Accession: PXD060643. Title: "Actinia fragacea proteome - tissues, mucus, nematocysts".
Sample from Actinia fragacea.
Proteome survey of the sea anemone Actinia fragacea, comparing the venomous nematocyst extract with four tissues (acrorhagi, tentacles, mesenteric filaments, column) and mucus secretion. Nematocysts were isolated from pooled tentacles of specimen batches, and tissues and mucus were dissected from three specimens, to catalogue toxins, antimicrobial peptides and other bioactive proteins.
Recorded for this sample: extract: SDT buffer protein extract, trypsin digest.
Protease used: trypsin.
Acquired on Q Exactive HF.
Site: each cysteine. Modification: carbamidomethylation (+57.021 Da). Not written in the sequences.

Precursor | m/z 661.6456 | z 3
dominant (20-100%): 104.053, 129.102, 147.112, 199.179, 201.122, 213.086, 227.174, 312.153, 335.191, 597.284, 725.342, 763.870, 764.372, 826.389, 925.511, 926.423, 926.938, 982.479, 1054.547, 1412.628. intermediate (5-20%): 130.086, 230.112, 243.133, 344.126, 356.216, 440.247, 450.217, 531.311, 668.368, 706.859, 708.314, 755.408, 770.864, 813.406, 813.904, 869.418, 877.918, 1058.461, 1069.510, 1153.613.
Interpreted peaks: imm M = 104.053, y1-H2O+ = 129.102, y1-NH3+ = 130.086, y1+ = 147.112, int(VT) = 201.122, int(PD) = 213.086, int(TQ) = 230.112, int(PDV) = 312.153, y3+ = 335.191, b3+ = 344.126, int(PDVK) = 440.247, y4+ = 450.217, y5+ = 597.284, y6-NH3+ = 708.314, y6+ = 725.342, y14++ = 770.864, y7+ = 826.389, y16++ = 877.918, y9+ = 982.479, b10+ = 1058.461, y10+ = 1069.510, y13+ = 1412.628
Rank 1: MPDVKPDMSGVTQFDSTK
Est. probability: 99%
PTMs: none
Chemical formula: C84H135N21O30S2
Calculated mass: 1981.9125 Da
Error: +1.2 ppm
Explained intensity: 60%
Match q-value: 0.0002
Protein: Microtubule-associated protein futsch-like (LOC116298974, A0A6P8ICI1)
Protein positions: 118-135
Measured neutral mass: 1981.915 Da
Order not shown by the fragments: M1-P2, P6-M8, S16-T17